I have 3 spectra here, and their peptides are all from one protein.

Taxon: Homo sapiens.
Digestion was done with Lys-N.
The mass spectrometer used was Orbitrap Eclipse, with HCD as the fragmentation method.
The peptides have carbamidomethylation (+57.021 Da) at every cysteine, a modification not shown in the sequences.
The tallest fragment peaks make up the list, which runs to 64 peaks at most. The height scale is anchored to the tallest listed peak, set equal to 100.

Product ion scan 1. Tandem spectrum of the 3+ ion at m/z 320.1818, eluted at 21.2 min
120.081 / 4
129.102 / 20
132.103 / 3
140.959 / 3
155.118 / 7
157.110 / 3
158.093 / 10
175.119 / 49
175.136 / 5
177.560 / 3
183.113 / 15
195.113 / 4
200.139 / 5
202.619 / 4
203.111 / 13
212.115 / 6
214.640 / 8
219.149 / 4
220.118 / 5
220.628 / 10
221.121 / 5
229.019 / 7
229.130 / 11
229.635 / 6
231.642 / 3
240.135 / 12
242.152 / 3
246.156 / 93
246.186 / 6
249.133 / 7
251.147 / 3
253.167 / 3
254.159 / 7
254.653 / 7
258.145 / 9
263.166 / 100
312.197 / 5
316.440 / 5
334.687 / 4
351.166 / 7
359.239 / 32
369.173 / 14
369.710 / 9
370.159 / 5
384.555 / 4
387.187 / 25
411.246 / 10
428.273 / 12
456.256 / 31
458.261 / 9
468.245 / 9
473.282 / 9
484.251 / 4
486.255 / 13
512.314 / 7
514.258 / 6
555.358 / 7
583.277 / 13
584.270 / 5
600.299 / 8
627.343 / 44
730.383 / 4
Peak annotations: {"175.119": "y1", "246.156": "y2", "359.239": "y3", "473.282": "y4", "258.145": "b2", "387.187": "b3", "486.255": "b4", "600.299": "b5", "157.110": "y1-H2O", "158.093": "y1-NH3", "229.130": "y2-NH3", "456.256": "y4-NH3", "240.135": "b2-H2O", "369.173": "b3-H2O", "370.159": "b3-NH3", "468.245": "b4-H2O", "583.277": "b5-NH3", "458.261": "a4"}
Match: KEEVNIAR
Estimated probability: 99%
Also possible: n/a

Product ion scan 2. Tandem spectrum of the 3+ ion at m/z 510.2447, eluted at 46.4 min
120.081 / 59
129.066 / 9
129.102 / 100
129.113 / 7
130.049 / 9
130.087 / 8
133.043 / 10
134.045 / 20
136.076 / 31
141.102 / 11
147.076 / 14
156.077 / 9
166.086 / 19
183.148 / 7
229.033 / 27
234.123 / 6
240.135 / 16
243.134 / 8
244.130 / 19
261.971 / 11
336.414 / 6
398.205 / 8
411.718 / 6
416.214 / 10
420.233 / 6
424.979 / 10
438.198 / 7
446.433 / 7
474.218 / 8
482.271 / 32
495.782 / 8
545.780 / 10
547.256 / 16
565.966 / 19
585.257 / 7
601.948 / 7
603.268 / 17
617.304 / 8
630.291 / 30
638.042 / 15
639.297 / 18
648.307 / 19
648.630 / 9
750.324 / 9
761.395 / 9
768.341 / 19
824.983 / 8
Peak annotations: {"166.086": "y1", "639.297": "y5", "768.341": "y6", "416.214": "b4", "547.256": "b5", "648.307": "b6", "761.395": "b7", "750.324": "y6-H2O", "398.205": "b4-H2O", "630.291": "b6-H2O", "474.218": "int(EEKS)", "120.081": "immonium F"}
Match: KADTMTLEEKSEF
Estimated probability: 99%
Also possible: n/a

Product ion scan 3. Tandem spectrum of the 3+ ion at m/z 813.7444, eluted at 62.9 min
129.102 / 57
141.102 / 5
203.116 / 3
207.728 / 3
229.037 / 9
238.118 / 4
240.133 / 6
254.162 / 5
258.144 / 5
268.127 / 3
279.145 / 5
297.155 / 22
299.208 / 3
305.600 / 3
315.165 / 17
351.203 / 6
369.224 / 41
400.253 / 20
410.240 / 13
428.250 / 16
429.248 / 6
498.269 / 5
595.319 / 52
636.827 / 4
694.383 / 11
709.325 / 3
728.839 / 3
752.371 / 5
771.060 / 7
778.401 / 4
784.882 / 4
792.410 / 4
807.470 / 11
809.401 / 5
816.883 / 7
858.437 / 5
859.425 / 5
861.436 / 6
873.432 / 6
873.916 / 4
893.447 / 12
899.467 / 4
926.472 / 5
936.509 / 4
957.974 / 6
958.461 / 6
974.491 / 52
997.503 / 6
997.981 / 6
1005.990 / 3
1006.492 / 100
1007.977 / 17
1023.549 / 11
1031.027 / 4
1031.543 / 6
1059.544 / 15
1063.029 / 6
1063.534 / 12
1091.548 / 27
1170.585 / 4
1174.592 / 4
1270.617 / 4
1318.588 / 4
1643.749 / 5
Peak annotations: {"369.224": "y3", "498.269": "y4", "595.319": "y5", "694.383": "y6", "807.470": "y7", "936.509": "y8", "1023.549": "y9", "1170.585": "y10", "893.447": "y16²⁺", "957.974": "y17²⁺", "1006.492": "y18²⁺", "1063.029": "y19²⁺", "1091.548": "y20²⁺", "258.144": "b2", "315.165": "b3", "428.250": "b4", "752.371": "b14²⁺", "816.883": "b15²⁺", "873.432": "b16²⁺", "254.162": "y2-H2O", "974.491": "y18-CH4SO²⁺", "997.503": "y18-H2O²⁺", "997.981": "y18-NH3²⁺", "1059.544": "y20-CH4SO²⁺", "240.133": "b2-H2O", "297.155": "b3-H2O", "410.240": "b4-H2O", "400.253": "a4", "792.410": "precursor-CH4SO³⁺", "299.208": "int(KGL)", "1063.534": "y19²⁺ iso1"}
Match: (+42.01)-SKGLPETRTDAAM(+15.99)SELVPEPRP
Estimated probability: 99%
Also possible: n/a

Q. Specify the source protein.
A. Neuronal-specific septin-3 (SEPTIN3, Q9UH03).

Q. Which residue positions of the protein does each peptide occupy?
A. SKGLPETRTDAAMSELVPEPRP (2-23), KEEVNIAR (155-162), KADTMTLEEKSEF (208-220).

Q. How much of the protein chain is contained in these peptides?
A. 43 of 358 residues covered (12%).